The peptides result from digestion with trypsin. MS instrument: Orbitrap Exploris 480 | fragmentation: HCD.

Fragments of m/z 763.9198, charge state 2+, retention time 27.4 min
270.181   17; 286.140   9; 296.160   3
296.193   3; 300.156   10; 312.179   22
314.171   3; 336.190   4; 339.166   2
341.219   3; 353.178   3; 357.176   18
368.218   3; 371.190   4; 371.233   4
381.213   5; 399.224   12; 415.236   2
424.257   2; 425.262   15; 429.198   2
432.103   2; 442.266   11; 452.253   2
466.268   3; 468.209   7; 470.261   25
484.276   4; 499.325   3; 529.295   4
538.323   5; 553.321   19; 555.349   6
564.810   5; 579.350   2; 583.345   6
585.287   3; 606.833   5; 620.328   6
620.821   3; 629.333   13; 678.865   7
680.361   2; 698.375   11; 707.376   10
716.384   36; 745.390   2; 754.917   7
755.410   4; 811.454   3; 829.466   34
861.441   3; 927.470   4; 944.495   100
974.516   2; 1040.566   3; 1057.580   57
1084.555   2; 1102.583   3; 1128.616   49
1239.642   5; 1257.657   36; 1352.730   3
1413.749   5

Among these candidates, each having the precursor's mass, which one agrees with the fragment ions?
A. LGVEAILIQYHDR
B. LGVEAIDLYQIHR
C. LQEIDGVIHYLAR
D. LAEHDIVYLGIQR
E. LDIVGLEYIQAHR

B. Matched fragment ions of the b and y series: 15 for A, 25 for B, 5 for C, 4 for D and 4 for E.

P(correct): 99%
Ion assignments:
312.179,y2
425.262,y3
553.321,y4
716.384,y5
829.466,y6
415.236,y6 2+
944.495,y7
1057.580,y8
529.295,y8 2+
1128.616,y9
564.810,y9 2+
1257.657,y10
629.333,y10 2+
678.865,y11 2+
1413.749,y12
707.376,y12 2+
270.181,b3
399.224,b4
470.261,b5
583.345,b6
698.375,b7
811.454,b8
974.516,b9
1102.583,b10
1352.730,b12
927.470,y7-NH3
1239.642,y10-H2O
620.328,y10-H2O 2+
620.821,y10-NH3 2+
381.213,b4-H2O
452.253,b5-H2O
680.361,b7-H2O
442.266,a5
555.349,a6
754.917,precursor-H2O 2+
755.410,precursor-NH3 2+
286.140,internal GVE
296.160,internal EAI-H2O
300.156,internal VEA
314.171,internal EAI
357.176,internal GVEA
429.198,internal EAID